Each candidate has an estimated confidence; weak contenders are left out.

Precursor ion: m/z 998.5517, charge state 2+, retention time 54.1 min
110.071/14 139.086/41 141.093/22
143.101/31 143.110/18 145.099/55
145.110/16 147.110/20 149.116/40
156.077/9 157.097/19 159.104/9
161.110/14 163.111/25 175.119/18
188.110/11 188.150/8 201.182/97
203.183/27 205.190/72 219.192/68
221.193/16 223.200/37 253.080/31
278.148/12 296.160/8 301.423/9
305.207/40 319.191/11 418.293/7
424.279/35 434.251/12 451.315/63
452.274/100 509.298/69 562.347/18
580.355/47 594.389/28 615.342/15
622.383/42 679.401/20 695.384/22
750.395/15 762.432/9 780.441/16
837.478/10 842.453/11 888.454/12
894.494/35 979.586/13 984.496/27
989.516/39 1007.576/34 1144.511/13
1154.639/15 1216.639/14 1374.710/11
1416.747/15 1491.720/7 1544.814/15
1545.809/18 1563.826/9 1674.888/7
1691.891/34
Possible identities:
* [iTRAQ8plex]-FGLGTGGLFFDEK[iTRAQ8plex] - 99%
PTMs: an iTRAQ 8-plex tag on the N-terminus and an iTRAQ 8-plex tag on K13; Calculated mass: 1995.0927 Da; Precursor mass error: -1.9 ppm; Intensity explained: 42%; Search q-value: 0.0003; Observed mass: 1995.089 Da; Order not shown by the fragments: none
Fragment annotation: 452.274 -> b1; 509.298 -> b2; 451.315 -> y1; 580.355 -> y2; 622.383 -> b3; 989.516 -> y5; 894.494 -> b7; 424.279 -> a1; 1007.576 -> b8; 594.389 -> a3; 695.384 -> y3; 679.401 -> b4; 562.347 -> y2-H2O; 1545.809 -> y12 iso1; 780.441 -> b5; 1416.747 -> b11; 1544.814 -> y12; 1154.639 -> b9; 1216.639 -> y8; 979.586 -> a8; 1374.710 -> y10; 842.453 -> y4; 837.478 -> b6; 762.432 -> b5-H2O

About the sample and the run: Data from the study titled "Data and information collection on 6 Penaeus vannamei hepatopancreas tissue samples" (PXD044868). Species of origin: Penaeus vannamei. Experimental condition: material: hepatopancreas; treatment: white spot syndrome virus infection; time: 12 h post infection. Protein cleavage by trypsin. MS used: Q Exactive HF.